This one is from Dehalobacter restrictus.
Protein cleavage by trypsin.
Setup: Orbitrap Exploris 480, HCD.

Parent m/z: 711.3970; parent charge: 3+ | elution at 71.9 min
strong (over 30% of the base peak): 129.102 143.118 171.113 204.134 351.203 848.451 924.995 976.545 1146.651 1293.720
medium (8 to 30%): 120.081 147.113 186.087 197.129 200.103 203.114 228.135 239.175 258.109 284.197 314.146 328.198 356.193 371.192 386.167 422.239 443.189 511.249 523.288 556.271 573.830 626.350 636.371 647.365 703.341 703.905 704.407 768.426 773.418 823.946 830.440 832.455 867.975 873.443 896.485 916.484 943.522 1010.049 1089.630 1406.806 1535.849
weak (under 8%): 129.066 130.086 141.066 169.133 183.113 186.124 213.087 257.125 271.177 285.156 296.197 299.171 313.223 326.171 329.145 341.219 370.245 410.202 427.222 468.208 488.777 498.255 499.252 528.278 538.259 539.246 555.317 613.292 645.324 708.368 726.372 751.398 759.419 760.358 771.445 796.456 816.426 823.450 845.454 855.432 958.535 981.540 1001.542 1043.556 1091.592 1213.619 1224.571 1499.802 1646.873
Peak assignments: 147.11: y1 | 204.13: y2 | 351.20: y3 | 422.24: y4 | 523.29: y5 | 636.37: y6 | 751.40: y7 | 848.45: y8 | 976.55: y9 | 488.78: y9++ | 1089.63: y10 | 1146.65: y11 | 573.83: y11++ | 1293.72: y12 | 647.37: y12++ | 1406.81: y13 | 703.91: y13++ | 1535.85: y14 | 768.43: y14++ | 832.46: y15++ | 867.98: y16++ | 896.49: y17++ | 925.00: y18++ | 981.54: y19++ | 1010.05: y20++ | 171.11: b2 | 284.20: b3 | 341.22: b4 | 726.37: b8 | 1043.56: b11 | 129.10: y1-H2O | 130.09: y1-NH3 | 186.12: y2-H2O | 830.44: y8-H2O | 958.54: y9-H2O | 759.42: y14-H2O++ | 1646.87: y15-NH3 | 823.45: y15-H2O++ | 823.95: y15-NH3++ | 916.48: y18-NH3++ | 1001.54: y20-NH3++ | 708.37: b8-H2O | 143.12: a2 | 313.22: a4 | 129.07: int GA | 186.09: int GGA | 200.10: int AQ | 213.09: int PD | 228.14: int GLG | 257.13: int GAQ | 258.11: int QE | 285.16: int GLGG | 299.17: int LGGA | 314.15: int GGAQ | 326.17: int PDL | 329.15: int AQE | 371.19: int QEL | 386.17: int GAQE | 427.22: int PDLT | 498.26: int PDLTA | 645.32: int PDLTAF | 120.08: imm. F | 704.41: y13++ isotope
Likeliest peptide: LGLGGAQELFGIKPDLTAFGK (0.99)
Mods: none | Monoisotopic mass: 2131.1677 Da | Mass error: +0.7 ppm | Matched intensity: 82% | Bonds covered: 20 of 20 | Protein's organism: Dehalobacter restrictus | Precursor neutral mass: 2131.169 Da | Order not shown by the fragments: none